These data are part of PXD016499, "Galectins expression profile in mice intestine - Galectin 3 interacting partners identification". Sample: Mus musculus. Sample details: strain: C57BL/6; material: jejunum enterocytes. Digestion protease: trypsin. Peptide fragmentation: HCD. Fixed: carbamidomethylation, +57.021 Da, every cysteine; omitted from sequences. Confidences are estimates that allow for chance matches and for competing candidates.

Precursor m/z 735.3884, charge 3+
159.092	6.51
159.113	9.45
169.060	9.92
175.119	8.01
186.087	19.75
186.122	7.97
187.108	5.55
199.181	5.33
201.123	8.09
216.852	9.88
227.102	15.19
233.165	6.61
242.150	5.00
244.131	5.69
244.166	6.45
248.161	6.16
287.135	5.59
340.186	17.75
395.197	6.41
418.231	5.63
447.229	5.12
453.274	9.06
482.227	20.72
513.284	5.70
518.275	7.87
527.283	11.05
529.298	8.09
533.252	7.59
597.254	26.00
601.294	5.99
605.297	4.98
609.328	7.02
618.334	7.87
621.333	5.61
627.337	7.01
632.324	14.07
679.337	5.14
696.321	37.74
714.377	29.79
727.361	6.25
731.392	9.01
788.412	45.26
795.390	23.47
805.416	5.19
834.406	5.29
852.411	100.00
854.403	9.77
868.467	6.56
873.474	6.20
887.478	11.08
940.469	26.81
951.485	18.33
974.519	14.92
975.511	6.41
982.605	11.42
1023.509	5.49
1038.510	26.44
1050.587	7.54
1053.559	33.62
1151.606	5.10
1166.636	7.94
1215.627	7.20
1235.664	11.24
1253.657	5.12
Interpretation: GQTEGKIPELLSVGVVDSM(ox)TK
Confidence: 99%
Next best: none close
Mods: oxidation on M19
Chemical formula: C94H162N24O34S
Calculated mass: 2203.1406 Da
Share of listed intensity explained: 79%
Backbone bonds with an ion: 15 of 20
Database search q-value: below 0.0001
Source protein: Leukocyte elastase inhibitor A (Serpinb1a, Q9D154)
Taxon: Mus musculus
Peak labels: {"internal SV-CO": 159.11, "b2-NH3": 169.06, "b2": 186.09, "internal GK": 186.12, "internal SV": 187.11, "internal LS": 201.12, "internal PE": 227.10, "internal SVG": 244.13, "y2": 248.16, "b3": 287.14, "internal IPE": 340.19, "y3": 395.20, "y4-CH4SO": 418.23, "y4": 482.23, "b10-H2O²⁺": 518.28, "b10²⁺": 527.28, "y5-CH4SO": 533.25, "y5": 597.25, "b6": 601.29, "b12-H2O²⁺": 618.33, "b12²⁺": 627.34, "y6-CH4SO": 632.32, "y6": 696.32, "b7": 714.38, "y7-CH4SO": 731.39, "y8-CH4SO": 788.41, "y7": 795.39, "y8-H2O": 834.41, "y8": 852.41, "y9-CH4SO": 887.48, "b9": 940.47, "y9": 951.49, "y10-CH4SO": 974.52, "y10": 1038.51, "b10": 1053.56, "y11": 1151.61, "b11": 1166.64, "b12-H2O": 1235.66, "b12": 1253.66}